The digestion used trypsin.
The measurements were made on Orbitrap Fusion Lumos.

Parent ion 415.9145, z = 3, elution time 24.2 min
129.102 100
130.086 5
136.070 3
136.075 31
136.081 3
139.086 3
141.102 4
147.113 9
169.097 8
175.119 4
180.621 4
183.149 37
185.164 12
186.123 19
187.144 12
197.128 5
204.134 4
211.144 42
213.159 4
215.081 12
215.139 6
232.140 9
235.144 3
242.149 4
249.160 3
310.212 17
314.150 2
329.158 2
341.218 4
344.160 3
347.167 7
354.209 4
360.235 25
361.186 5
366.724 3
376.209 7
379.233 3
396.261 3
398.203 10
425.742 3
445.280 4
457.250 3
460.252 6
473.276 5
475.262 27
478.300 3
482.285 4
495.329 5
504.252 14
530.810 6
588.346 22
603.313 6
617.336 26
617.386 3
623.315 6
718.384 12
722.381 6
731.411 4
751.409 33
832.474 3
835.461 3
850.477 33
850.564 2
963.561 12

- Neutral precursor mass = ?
  The expression (m/z − 1.00728) × 3 evaluates to 1244.722 Da.

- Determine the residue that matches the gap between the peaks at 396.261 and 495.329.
  gap=99.068; residue=valine (V); residue mass=99.068

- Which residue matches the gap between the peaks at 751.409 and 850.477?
  Between the peaks lies a gap of 99.068, matching valine (V), for which the residue mass is 99.068.

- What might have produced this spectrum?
  1. GKPLVYLDGRK - 99%

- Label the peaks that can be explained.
  129.102  y1-H2O
130.086  y1-NH3
136.075  immonium Y
147.113  y1
169.097  b2-NH3
180.621  y3²⁺
186.123  b2
310.212  PLV internal
329.158  DGR internal
354.209  y9³⁺
360.235  y3
376.209  y6²⁺
379.233  b4-NH3
396.261  b4
425.742  y7²⁺
457.250  y4-H2O
473.276  y8-H2O²⁺
475.262  y4
478.300  b5-NH3
482.285  y8²⁺
495.329  b5
530.810  y9²⁺
588.346  y5
751.409  y6
832.474  y7-H2O
850.477  y7
963.561  y8